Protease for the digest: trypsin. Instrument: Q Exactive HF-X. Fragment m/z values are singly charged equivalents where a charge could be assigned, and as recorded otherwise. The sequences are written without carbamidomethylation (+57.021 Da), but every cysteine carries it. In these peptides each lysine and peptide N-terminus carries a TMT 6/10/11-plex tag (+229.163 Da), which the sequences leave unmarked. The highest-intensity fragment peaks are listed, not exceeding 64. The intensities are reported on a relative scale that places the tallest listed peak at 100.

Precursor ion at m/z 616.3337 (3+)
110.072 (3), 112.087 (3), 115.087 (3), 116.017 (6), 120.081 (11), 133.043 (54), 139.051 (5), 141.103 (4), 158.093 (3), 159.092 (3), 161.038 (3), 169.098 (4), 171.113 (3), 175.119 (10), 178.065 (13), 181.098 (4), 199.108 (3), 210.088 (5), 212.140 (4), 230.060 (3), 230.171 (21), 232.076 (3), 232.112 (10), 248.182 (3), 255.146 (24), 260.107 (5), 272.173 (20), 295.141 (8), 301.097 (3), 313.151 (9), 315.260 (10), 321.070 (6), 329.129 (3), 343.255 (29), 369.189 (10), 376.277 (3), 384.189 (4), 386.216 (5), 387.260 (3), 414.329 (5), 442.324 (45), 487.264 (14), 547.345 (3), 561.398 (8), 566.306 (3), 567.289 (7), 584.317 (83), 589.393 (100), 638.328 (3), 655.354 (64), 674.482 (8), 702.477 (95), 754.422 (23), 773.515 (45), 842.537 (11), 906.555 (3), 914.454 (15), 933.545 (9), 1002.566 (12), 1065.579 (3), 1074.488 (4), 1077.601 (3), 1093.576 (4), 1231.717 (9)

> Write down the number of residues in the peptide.
Its length is 14 residues.

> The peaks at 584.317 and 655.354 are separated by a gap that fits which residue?
A residue mass of 71.037, that of alanine (A), matches the observed gap of 71.037.

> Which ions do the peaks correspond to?
mz,ion
112.087,imm(R-NH3)
120.081,imm(F)
133.043,imm(C(cam))
141.103,int AP-CO
158.093,y1-NH3
169.098,int AP
171.113,int VA
175.119,y1
181.098,int PT-H2O
199.108,int PT
230.171,intact tag
232.076,int AC
232.112,int CV-CO
255.146,y2-NH3
260.107,int CV
272.173,y2
295.141,int PTN-H2O
313.151,int PTN
315.260,a1
321.070,int CC
343.255,b1
369.189,y3-NH3
384.189,int APTN
386.216,y3
414.329,a2
442.324,b2
487.264,y4
561.398,a3
566.306,y5-H2O
567.289,y5-NH3
584.317,y5
589.393,b3
638.328,y6-NH3
655.354,y6
674.482,a4
702.477,b4
754.422,y7
773.515,b5
914.454,y8
933.545,b6
1065.579,a7
1074.488,y9
1093.576,b7

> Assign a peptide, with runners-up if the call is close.
- LVFLACCVAPTNPR: confident, 99%